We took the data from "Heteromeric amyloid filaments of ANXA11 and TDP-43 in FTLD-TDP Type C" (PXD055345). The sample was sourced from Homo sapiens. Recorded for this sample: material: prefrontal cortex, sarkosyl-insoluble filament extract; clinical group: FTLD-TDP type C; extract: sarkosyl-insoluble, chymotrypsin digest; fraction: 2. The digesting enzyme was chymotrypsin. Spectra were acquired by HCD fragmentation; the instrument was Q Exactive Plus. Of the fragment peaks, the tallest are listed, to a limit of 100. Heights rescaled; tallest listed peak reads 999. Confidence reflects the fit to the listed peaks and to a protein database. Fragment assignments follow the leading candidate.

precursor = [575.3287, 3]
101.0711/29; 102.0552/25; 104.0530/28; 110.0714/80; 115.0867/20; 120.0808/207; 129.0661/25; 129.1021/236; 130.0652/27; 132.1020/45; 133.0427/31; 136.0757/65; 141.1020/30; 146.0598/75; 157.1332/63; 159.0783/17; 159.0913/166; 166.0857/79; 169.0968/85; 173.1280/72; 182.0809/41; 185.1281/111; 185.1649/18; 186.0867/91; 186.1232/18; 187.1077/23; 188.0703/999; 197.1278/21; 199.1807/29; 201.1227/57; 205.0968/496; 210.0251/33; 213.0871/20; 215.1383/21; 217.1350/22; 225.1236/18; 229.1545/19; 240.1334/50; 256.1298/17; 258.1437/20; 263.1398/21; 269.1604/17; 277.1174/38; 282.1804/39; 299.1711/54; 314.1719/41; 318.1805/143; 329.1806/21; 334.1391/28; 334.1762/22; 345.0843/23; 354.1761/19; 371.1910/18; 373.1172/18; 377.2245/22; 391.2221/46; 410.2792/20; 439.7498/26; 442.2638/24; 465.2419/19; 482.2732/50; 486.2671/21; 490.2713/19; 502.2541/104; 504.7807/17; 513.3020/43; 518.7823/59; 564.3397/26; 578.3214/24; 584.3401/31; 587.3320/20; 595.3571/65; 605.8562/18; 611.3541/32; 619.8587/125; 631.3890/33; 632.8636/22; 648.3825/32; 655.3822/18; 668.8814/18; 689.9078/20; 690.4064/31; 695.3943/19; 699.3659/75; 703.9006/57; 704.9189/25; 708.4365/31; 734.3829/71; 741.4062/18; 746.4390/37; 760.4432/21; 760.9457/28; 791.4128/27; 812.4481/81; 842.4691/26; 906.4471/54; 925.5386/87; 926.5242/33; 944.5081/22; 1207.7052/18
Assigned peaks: 205.0968 is y1 +W, 318.1805 is y2 +L, 486.2671 is y4 +PA, 185.1281 is b2 +IA, 314.1719 is b3 +E, 442.2638 is b4 +K, 513.3020 is b5 +A, 584.3401 is b6 +A, 699.3659 is b7 +D, 812.4481 is b8 +I, 925.5386 is b9 +I, 619.8587 is b12++ +KGQ, 703.9006 is b14++ +PA, 760.4432 is b15++ +L, 695.3943 is b14-NH3++, 157.1332 is a2, 282.1804 is int PAL, 329.1806 is int AEK, 354.1761 is int GQPA, 371.1910 is int AADI, 101.0711 is immonium Q, 102.0552 is immonium E, 159.0913 is immonium W, 760.9457 is b15++ isotope
Proposed peptides:
#1 IAEKAADIIKGQPALW 99%
Modified residues: none
Calculated mass: 1722.9669 Da
Protein match: Choline dehydrogenase, mitochondrial (CHDH, Q8NE62)
Location: 563-578
Organism: Homo sapiens
Termini: one end was not made by the enzyme